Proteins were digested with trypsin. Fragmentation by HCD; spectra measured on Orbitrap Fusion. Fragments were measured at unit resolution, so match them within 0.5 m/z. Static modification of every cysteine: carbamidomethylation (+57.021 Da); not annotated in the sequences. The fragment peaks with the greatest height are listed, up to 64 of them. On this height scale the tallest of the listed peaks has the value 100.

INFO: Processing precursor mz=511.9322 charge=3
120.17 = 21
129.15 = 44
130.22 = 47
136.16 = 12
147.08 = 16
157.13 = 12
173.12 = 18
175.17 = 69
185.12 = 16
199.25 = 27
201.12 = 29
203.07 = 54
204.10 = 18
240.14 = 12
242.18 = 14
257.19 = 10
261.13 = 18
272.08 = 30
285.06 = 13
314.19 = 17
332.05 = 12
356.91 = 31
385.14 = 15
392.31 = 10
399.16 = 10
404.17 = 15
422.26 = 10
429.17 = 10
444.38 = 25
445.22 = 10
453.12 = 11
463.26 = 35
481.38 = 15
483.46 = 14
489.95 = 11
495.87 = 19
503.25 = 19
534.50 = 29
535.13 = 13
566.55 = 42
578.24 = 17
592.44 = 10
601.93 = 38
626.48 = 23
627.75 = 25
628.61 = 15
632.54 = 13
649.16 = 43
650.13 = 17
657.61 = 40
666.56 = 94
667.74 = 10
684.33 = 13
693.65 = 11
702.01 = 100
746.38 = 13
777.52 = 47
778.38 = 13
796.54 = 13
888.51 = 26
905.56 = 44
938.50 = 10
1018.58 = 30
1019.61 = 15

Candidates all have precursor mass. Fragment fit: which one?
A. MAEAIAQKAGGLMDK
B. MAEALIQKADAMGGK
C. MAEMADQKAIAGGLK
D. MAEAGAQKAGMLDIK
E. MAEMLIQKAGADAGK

Best fit: B

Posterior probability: 99%
Fragment matches: 702.01 (y14(2+)); 666.56 (y13(2+)); 175.17 (a2); 203.07 (b2); 777.52 (y8); 129.15 (y1-18); 905.56 (y9); 649.16 (y7); 566.55 (y11(2+)); 601.93 (y12(2+)); 463.26 (y5); 1018.58 (y10); 261.13 (y3); 578.24 (y6); 650.13 (y7+i); 314.19 (b3-18); 147.08 (y1); 185.12 (b2-18); 385.14 (b4-18); 1019.61 (y10+i); 778.38 (y8+i); 332.05 (b3); 453.12 (y9(2+)); 392.31 (y4)